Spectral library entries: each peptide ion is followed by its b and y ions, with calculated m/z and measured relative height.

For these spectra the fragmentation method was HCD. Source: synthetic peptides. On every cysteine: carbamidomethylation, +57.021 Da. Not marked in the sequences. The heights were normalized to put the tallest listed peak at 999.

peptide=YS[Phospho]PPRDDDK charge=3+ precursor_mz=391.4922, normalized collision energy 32
{147.11, 559} y1,{262.14, 989} y2,{331.07, 90} b2,{373.18, 280} y6^2+,{377.17, 110} y3,{421.70, 679} y7^2+
{492.19, 50} y4,{648.29, 50} y5,{745.35, 999} y6

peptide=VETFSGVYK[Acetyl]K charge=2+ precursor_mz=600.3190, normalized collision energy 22
{147.11, 100} y1,{229.12, 659} b2,{317.22, 50} y2,{330.17, 200} b3,{435.74, 10} y7^2+,{480.28, 170} y3
{486.26, 230} y8^2+,{550.78, 60} y9^2+,{564.27, 40} b5,{579.35, 40} y4,{621.29, 20} b6,{636.37, 260} y5
{720.36, 40} b7,{723.40, 460} y6,{870.47, 300} y7,{883.42, 10} b8,{971.52, 999} y8,{1053.53, 60} b9
{1100.56, 100} y9

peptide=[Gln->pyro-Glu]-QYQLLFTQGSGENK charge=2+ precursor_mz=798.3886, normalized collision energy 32
{147.11, 60} y1,{261.16, 70} y2,{275.10, 80} b2,{390.20, 10} y3,{403.16, 999} b3,{447.22, 50} y4
{516.25, 340} b4,{534.25, 40} y5,{591.27, 150} y6,{629.33, 70} b5,{719.33, 40} y7,{820.38, 240} y8
{967.45, 340} y9,{1062.53, 30} b9,{1080.53, 130} y10,{1193.62, 40} y11

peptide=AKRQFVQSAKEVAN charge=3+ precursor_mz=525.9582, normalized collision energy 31
{133.06, 999} y1,{200.14, 60} b2,{204.10, 300} y2,{303.17, 40} y3,{316.19, 100} b5^2+,{356.24, 20} b3
{365.72, 460} b6^2+,{423.72, 40} y8^2+,{429.75, 240} b7^2+,{432.21, 60} y4,{473.27, 200} b8^2+,{484.30, 80} b4
{508.79, 100} b9^2+,{560.30, 120} y5,{572.83, 120} b10^2+,{631.37, 260} b5,{637.35, 519} b11^2+,{686.89, 539} b12^2+
{688.87, 100} y12^2+,{718.37, 480} y7,{722.41, 799} b13^2+,{730.44, 280} b6,{846.43, 220} y8,{858.49, 80} b7
{945.53, 40} b8,{1016.56, 100} b9

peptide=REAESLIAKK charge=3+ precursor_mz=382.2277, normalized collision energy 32
{147.11, 220} y1,{230.17, 90} y4^2+,{275.21, 360} y2,{286.15, 130} b2,{287.14, 10} b5^2+,{346.24, 609} y3
{357.19, 460} b3,{459.33, 609} y4,{486.23, 649} b4,{572.41, 90} y5,{573.26, 999} b5,{686.35, 390} b6
{799.43, 20} b7

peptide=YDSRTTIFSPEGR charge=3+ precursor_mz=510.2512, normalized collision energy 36
{175.12, 120} y1,{229.62, 420} y4^2+,{232.14, 400} y2,{273.14, 60} y5^2+,{279.10, 70} b2,{361.18, 230} y3
{362.67, 10} b6^2+,{458.24, 999} y4,{522.23, 40} b4,{545.27, 739} y5,{623.28, 40} b5,{625.83, 240} y11^2+
{683.34, 190} y12^2+,{692.34, 589} y6,{724.33, 390} b6,{805.42, 40} y7,{837.41, 400} b7,{906.47, 10} y8
{984.48, 70} b8,{1007.52, 10} y9,{1071.51, 30} b9

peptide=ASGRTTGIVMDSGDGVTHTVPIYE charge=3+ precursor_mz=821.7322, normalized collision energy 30
{148.06, 260} y1,{311.12, 999} y2,{372.70, 20} b8^2+,{422.24, 50} b9^2+,{521.26, 539} y4,{545.27, 30} b11^2+
{703.32, 30} b15^2+,{744.40, 210} b8,{803.38, 30} b17^2+,{843.47, 200} b9,{871.91, 150} b18^2+,{922.43, 539} b19^2+
{959.48, 30} y8,{971.97, 649} b20^2+,{974.51, 70} b10,{1020.49, 140} b21^2+,{1077.04, 380} b22^2+,{1089.54, 150} b11
{1176.57, 30} b12,{1348.62, 70} b14,{1504.71, 60} b16,{1605.75, 40} b17

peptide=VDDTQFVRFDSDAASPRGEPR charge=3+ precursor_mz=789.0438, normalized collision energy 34
{175.12, 180} y1,{215.10, 40} b2,{272.17, 999} y2,{330.13, 40} b3,{356.20, 20} y6^2+,{431.18, 30} b4
{458.24, 30} y4,{470.75, 390} y9^2+,{528.27, 10} y10^2+,{559.24, 10} b5,{571.78, 120} y11^2+,{629.29, 20} y12^2+
{702.83, 40} y13^2+,{706.30, 20} b6,{954.45, 40} b17^2+,{961.47, 20} b8,{982.96, 20} b18^2+,{1047.48, 280} b19^2+
{1223.57, 60} b10,{1425.63, 110} b12